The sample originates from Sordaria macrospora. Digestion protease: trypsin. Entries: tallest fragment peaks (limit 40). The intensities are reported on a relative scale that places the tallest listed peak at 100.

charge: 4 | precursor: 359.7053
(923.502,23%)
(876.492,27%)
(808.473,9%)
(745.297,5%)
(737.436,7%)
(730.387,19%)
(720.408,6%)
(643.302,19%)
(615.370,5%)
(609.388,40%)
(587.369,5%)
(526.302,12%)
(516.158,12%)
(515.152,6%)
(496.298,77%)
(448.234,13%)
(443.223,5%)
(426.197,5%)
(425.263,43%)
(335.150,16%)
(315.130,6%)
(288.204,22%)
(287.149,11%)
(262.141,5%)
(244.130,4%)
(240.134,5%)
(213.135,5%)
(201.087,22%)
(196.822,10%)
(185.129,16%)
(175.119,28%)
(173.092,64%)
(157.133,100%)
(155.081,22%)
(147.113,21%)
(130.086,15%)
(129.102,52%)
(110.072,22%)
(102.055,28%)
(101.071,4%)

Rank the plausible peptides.
AIAEKDAQIAHLR
Estimated confidence: 99%
Next best: none in contention

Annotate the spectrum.
imm(Q) (101.071) | imm(E) (102.055) | imm(H) (110.072) | a2 (157.133) | int AE-CO (173.092) | y1 (175.119) | b2 (185.129) | int AE (201.087) | y3++ (213.135) | int KD (244.130) | y2 (288.204) | int DAQ (315.130) | y3 (425.263) | int KDAQ (443.223) | y4 (496.298) | y9++ (526.302) | y5 (609.388) | y6-NH3 (720.408) | y6 (737.436) | y7 (808.473) | y8 (923.502)

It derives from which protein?
WW domain-containing protein (SMACR_12886, A0A8S8ZYV8), residues 4552 to 4564.

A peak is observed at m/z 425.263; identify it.
mz=425.263; ion=y3; description=the last 3 residues (HLR), charge 1+